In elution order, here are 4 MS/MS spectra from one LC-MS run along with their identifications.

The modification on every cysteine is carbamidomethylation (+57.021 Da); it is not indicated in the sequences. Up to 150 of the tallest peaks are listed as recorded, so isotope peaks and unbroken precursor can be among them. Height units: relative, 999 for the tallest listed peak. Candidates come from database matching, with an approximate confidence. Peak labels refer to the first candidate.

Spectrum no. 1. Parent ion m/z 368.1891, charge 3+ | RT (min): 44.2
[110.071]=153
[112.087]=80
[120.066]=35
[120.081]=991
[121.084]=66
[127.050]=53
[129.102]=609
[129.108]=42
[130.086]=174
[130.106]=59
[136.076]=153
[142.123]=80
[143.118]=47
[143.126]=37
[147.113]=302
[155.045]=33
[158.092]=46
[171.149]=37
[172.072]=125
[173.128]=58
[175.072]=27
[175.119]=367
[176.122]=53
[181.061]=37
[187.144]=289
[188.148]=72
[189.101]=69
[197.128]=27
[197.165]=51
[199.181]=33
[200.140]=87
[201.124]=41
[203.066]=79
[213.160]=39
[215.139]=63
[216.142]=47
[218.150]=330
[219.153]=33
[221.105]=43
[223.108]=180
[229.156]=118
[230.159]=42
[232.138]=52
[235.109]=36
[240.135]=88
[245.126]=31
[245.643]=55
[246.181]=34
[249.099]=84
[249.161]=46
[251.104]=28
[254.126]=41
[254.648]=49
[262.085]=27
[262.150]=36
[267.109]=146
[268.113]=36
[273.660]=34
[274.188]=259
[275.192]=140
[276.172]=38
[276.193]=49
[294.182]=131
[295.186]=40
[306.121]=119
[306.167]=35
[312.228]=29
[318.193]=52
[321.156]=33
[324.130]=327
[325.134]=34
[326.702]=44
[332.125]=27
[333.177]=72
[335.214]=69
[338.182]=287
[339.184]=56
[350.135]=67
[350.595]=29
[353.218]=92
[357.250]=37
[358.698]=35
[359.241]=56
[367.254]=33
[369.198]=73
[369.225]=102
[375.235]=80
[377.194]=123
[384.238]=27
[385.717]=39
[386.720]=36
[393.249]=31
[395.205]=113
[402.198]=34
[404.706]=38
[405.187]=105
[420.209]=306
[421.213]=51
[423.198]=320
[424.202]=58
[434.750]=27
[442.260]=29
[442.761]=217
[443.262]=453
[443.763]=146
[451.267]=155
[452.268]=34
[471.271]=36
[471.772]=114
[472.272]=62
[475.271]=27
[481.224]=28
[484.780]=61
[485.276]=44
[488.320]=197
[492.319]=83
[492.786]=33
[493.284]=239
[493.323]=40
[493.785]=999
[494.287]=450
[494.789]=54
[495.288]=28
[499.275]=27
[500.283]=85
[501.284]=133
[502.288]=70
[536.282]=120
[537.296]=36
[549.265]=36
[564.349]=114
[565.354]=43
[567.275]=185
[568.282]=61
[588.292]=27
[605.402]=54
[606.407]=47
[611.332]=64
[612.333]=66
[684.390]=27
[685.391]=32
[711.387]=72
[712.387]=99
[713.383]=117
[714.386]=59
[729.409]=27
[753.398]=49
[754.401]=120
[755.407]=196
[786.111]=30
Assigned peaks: imm H (110.071) | imm F (120.081) | imm F isotope (121.084) | y1-H2O (129.102) | y1-NH3 (130.086) | y1-H2O isotope (130.106) | y1 (147.113) | y2-H2O (200.140) | y2-NH3 (201.124) | y2 (218.150) | y2 isotope (219.153) | b2-H2O (249.099) | b2 (267.109) | b2 isotope (268.113) | b3-H2O (306.121) | b3 (324.130) | b3 isotope (325.134) | internal-FSD-H2O (332.125) | y3 (333.177) | internal-FSD (350.135) | a4 (395.205) | y4-H2O (402.198) | b4-H2O (405.187) | y4 (420.209) | y4 isotope (421.213) | b4 (423.198) | b4 isotope (424.202) | b5 (536.282) | y5-H2O (549.265) | y5 (567.275) | y5 isotope (568.282)
Candidates, best first: {"EHGVIFSDAK": "99%"}

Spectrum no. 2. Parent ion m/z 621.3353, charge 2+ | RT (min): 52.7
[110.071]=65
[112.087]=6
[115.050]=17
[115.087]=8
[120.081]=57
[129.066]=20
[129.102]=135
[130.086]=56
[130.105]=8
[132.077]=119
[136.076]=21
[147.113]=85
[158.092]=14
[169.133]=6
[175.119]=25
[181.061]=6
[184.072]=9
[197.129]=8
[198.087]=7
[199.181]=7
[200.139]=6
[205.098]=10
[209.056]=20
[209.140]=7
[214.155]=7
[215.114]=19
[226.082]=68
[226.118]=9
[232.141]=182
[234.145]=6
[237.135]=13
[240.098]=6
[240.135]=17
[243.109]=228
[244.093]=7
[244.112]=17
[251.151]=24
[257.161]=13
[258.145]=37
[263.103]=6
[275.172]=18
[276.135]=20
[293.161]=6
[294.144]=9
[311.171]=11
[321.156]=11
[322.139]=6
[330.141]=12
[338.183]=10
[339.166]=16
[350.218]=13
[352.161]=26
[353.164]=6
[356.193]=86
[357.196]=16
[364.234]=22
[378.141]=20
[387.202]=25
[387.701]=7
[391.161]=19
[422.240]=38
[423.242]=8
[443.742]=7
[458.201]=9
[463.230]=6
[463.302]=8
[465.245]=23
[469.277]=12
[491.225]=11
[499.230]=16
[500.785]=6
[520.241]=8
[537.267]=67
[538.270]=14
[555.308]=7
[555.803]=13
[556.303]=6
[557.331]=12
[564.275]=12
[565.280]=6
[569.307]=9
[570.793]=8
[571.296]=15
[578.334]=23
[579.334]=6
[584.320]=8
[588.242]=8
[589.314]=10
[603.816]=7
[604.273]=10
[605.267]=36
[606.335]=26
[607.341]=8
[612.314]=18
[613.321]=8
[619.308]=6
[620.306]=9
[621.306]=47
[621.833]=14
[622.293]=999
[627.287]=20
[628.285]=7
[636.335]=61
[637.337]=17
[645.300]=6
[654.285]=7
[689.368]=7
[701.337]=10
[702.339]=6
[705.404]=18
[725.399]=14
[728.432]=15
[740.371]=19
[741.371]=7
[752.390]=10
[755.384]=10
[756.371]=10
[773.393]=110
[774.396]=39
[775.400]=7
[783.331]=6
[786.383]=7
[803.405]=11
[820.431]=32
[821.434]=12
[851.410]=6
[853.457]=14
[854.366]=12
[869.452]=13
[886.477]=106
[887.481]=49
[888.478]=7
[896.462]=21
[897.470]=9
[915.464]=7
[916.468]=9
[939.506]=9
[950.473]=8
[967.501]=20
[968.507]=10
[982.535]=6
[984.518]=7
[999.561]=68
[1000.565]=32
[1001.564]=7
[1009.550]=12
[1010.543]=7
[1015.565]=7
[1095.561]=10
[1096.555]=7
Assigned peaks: imm H (110.071) | imm F (120.081) | y1-H2O (129.102) | y1-NH3 (130.086) | y1-H2O isotope (130.105) | y1 (147.113) | internal-HV-CO (209.140) | a2 (215.114) | b2-NH3 (226.082) | internal-HV (237.135) | b2 (243.109) | b2 isotope (244.112) | internal-LH (251.151) | y2-H2O (257.161) | y2-NH3 (258.145) | internal-DF (263.103) | y2 (275.172) | internal-FQ (276.135) | b3-H2O (338.183) | b3-NH3 (339.166) | internal-LHV (350.218) | internal-HVD (352.161) | internal-HVD isotope (353.164) | b3 (356.193) | b3 isotope (357.196) | internal-ILH (364.234) | y6(2+) (387.202) | y6(2+) isotope (387.701) | internal-DFQ (391.161) | y3 (422.240) | y3 isotope (423.242) | y7(2+) (443.742) | internal-ILHV (463.302) | internal-LHVD (465.245) | b4 (469.277) | internal-HVDF (499.230) | y4-NH3 (520.241) | y4 (537.267) | y4 isotope (538.270) | y9-H2O(2+) (555.308) | y9-NH3(2+) (555.803) | y9-NH3(2+) isotope (556.303) | b5-NH3 (589.314) | b5 (606.335) | b5 isotope (607.341) | y5-NH3 (619.308) | y5 (636.335) | y5 isotope (637.337) | b6 (705.404) | y6-H2O (755.384) | y6-NH3 (756.371) | y6 (773.393) | y6 isotope (774.396) | y6 2nd isotope (775.400) | b7-NH3 (803.405) | b7 (820.431) | b7 isotope (821.434) | y7-NH3 (869.452) | y7 (886.477) | y7 isotope (887.481) | y7 2nd isotope (888.478) | a8 (939.506) | b8-NH3 (950.473) | b8 (967.501) | b8 isotope (968.507) | y8-NH3 (982.535) | y8 (999.561) | y8 isotope (1000.565) | y8 2nd isotope (1001.564) | b9 (1095.561) | b9 isotope (1096.555)
Candidates, best first: {"NQILHVDFQK": "99%"}

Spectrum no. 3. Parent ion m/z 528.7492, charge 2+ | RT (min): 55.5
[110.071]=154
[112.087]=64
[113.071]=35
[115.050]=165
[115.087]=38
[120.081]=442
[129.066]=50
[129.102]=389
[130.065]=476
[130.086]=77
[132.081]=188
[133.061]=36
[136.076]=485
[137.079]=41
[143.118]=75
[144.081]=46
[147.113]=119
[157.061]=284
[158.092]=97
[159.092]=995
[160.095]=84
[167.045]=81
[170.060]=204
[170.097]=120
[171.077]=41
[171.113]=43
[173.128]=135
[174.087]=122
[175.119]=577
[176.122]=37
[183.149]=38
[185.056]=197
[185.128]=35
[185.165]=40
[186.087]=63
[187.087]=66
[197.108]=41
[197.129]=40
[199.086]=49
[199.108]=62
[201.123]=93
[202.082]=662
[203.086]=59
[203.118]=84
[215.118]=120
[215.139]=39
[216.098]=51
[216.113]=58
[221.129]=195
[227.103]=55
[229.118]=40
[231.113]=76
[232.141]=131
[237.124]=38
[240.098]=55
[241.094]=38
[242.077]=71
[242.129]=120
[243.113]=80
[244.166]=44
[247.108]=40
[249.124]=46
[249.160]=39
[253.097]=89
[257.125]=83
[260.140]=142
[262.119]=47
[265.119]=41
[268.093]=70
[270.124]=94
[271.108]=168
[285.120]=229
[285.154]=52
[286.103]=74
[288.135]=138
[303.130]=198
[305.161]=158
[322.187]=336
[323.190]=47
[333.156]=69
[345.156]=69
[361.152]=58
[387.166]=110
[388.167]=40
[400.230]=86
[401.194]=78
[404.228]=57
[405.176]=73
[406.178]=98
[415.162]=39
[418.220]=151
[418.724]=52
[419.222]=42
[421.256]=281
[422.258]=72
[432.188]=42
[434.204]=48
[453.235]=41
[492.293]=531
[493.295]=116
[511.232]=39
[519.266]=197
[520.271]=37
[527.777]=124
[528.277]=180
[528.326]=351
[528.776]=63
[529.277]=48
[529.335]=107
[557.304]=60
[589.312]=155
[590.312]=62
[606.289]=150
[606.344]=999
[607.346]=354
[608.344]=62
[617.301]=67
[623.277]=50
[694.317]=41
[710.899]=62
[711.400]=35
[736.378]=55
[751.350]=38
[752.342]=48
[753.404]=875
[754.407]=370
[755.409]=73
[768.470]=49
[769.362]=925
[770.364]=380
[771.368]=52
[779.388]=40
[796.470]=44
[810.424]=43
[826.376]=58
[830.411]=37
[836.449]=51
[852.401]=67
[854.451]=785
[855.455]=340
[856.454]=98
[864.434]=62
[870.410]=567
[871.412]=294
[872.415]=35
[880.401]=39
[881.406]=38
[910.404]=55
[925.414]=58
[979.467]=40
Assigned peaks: imm R-NH3 (112.087) | imm Y (136.076) | imm Y isotope (137.079) | y1-NH3 (158.092) | imm W (159.092) | imm W isotope (160.095) | y1 (175.119) | y1 isotope (176.122) | y2 (232.141) | y4(2+) (260.140) | b2-H2O (270.124) | b2 (288.135) | internal-TWG (345.156) | y3-NH3 (401.194) | y3 (418.220) | y3 isotope (419.222) | internal-STWG (432.188) | y4 (519.266) | y4 isotope (520.271) | y6-H2O (751.350) | y6-NH3 (752.342) | y6 (769.362) | y6 isotope (770.364) | y6 2nd isotope (771.368) | y7-H2O (852.401) | y7 (870.410) | y7 isotope (871.412) | y7 2nd isotope (872.415)
Candidates, best first: {"WTYSTWGR": "99%"}

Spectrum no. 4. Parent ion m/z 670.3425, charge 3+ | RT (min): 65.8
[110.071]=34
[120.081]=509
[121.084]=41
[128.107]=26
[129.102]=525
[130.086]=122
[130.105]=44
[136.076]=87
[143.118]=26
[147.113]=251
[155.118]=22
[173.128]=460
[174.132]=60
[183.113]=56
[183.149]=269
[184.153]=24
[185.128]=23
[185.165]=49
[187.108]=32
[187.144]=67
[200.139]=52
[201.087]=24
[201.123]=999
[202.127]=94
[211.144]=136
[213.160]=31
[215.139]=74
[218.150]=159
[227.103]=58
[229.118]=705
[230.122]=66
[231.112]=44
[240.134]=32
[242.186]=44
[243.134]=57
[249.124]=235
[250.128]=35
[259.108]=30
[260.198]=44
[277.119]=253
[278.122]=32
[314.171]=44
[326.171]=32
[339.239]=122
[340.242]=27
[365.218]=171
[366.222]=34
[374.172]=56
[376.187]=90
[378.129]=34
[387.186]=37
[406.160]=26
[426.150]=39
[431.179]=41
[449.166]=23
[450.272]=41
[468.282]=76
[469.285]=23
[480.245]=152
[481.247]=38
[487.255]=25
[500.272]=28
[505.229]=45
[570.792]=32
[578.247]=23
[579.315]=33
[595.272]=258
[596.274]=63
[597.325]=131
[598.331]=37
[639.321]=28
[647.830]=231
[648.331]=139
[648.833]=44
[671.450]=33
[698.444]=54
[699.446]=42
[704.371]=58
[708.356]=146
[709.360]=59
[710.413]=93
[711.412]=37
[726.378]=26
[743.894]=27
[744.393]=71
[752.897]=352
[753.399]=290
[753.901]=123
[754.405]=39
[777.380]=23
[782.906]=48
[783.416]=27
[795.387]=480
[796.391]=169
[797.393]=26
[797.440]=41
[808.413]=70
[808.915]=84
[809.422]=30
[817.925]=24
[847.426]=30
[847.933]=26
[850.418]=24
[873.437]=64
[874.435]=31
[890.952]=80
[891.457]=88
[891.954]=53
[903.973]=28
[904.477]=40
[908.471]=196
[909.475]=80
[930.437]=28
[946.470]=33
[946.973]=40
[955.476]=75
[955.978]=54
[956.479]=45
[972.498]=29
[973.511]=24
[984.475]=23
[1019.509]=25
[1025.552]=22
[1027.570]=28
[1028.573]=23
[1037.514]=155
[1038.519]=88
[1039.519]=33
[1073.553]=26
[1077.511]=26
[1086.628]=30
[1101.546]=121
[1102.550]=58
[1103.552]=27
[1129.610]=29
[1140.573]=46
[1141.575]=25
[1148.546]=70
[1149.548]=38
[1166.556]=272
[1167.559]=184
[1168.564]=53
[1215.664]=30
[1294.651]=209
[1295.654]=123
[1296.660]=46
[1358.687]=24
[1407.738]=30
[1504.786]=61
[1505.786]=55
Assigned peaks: imm F (120.081) | imm F isotope (121.084) | y1-H2O (129.102) | y1-NH3 (130.086) | y1-H2O isotope (130.105) | y1 (147.113) | y3(2+) (183.113) | internal-PI-CO (183.149) | internal-PI-CO isotope (184.153) | y2-H2O (200.139) | a2 (201.123) | a2 isotope (202.127) | internal-PI (211.144) | internal-EI-CO (215.139) | y2 (218.150) | internal-EP (227.103) | b2 (229.118) | b2 isotope (230.122) | internal-IK (242.186) | internal-EI (243.134) | internal-EF-CO (249.124) | internal-EF-CO isotope (250.128) | internal-EF-H2O (259.108) | internal-EF (277.119) | internal-EF isotope (278.122) | internal-PIK (339.239) | internal-PIK isotope (340.242) | y3 (365.218) | y3 isotope (366.222) | internal-FEP (374.172) | b3 (376.187) | internal-DDF (378.129) | internal-KEE (387.186) | internal-EFE (406.160) | internal-SIDD (431.179) | internal-DDFA (449.166) | internal-EPIK (468.282) | internal-EPIK isotope (469.285) | y4 (480.245) | y4 isotope (481.247) | internal-FEPI (487.255) | internal-IKEE (500.272) | b4 (505.229) | y5-NH3 (578.247) | y5 (595.272) | y5 isotope (596.274) | internal-PIKEE (597.325) | internal-PIKEE isotope (598.331) | y11-NH3(2+) (639.321) | y11(2+) (647.830) | y11(2+) isotope (648.331) | y11(2+) 2nd isotope (648.833) | y12(2+) (704.371) | y6 (708.356) | y6 isotope (709.360) | internal-PIKEEI (710.413) | internal-PIKEEI isotope (711.412) | y13-H2O(2+) (743.894) | y13(2+) (752.897) | y13(2+) isotope (753.399) | y13(2+) 2nd isotope (753.901) | y13(2+) 3rd isotope (754.405) | y7-H2O (777.380) | y7 (795.387) | y7 isotope (796.391) | y7 2nd isotope (797.393) | y14-H2O(2+) (808.413) | y14-H2O(2+) isotope (808.915) | y14-H2O(2+) 2nd isotope (809.422) | y15(2+) (890.952) | y15(2+) isotope (891.457) | y15(2+) 2nd isotope (891.954) | y8 (908.471) | y8 isotope (909.475) | y16-H2O(2+) (946.470) | y16-H2O(2+) isotope (946.973) | y16(2+) (955.476) | y16(2+) isotope (955.978) | y16(2+) 2nd isotope (956.479) | b8 (972.498) | y9-H2O (1019.509) | y9 (1037.514) | y9 isotope (1038.519) | y9 2nd isotope (1039.519) | a9 (1073.553) | b9 (1101.546) | b9 isotope (1102.550) | b9 2nd isotope (1103.552) | y10-H2O (1148.546) | y10-H2O isotope (1149.548) | y10 (1166.556) | y10 isotope (1167.559) | y10 2nd isotope (1168.564) | y11 (1294.651) | y11 isotope (1295.654) | y11 2nd isotope (1296.660) | y12 (1407.738) | y13 (1504.786) | y13 isotope (1505.786)
Candidates, best first: {"VEFEPIKEEISIDDFAK": "99%"}

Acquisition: The enzyme used for digestion was trypsin. MS/MS on Orbitrap Exploris 480, fragmentation by HCD.